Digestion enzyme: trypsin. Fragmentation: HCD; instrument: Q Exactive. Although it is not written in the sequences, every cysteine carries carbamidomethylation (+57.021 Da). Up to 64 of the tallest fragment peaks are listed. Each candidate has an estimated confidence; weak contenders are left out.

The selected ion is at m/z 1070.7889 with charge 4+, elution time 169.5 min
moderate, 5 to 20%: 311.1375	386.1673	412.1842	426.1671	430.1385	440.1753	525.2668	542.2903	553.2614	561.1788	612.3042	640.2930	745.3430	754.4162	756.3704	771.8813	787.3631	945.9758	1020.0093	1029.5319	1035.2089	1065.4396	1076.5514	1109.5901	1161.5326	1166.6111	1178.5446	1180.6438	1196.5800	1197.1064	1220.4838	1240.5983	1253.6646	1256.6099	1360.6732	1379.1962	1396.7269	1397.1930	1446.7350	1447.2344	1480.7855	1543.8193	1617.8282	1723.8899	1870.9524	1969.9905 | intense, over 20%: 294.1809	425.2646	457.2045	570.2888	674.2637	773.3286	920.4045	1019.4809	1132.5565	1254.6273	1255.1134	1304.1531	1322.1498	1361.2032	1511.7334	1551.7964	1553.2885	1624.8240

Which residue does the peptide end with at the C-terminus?
R, that is, arginine.

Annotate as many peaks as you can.
y3 425.2646
y6 754.4162
y10 1166.6111
y11 1253.6646
y14 1480.7855
y15 1617.8282
y17++ 945.9758
y21++ 1197.1064
y22++ 1254.6273
y23++ 1304.1531
y24++ 1360.6732
y26++ 1446.7350
y28++ 1551.7964
b2 311.1375
b3 412.1842
b5 640.2930
b6 787.3631
b8 1065.4396
b9 1178.5446
b33++ 1870.9524
a5 612.3042
internal FDY 426.1671
internal VDNQ 457.2045
y26++ 13C 1447.2344

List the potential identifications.
YFTDLFDYLPLTALVDNQIFCLHGGLSPSIDTLDHIR
Probability: 0.99

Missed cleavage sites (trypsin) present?
None.

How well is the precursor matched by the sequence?
By calculation the m/z is 1070.7898, which means an error of -0.8 ppm.